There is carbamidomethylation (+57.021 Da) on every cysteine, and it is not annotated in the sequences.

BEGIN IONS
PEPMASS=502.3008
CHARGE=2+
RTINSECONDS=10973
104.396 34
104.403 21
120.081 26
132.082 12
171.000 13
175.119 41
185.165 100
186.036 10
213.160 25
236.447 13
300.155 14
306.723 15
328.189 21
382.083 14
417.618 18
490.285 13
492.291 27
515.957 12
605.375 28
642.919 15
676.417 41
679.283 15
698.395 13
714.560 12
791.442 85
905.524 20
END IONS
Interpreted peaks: immonium F = 120.08, y1 = 175.12, a2 = 185.17, b2 = 213.16, LDA internal = 300.16, b3 = 328.19, y4 = 492.29, y5 = 605.38, y6 = 676.42, y7 = 791.44
Match: VLDALFAVR
Reliability: almost certain, 99%
Mods: none
Theoretical neutral mass: 1002.5862 Da
Precursor mass error: +0.8 ppm
Bond coverage: 5 of 8
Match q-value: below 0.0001
Organism: Bordetella bronchiseptica

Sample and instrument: This sample is of Bordetella bronchiseptica origin. Conditions of this sample: material: cells; medium: Stainer-Scholte medium. Protease for the digest: trypsin. Acquisition instrument: Q Exactive.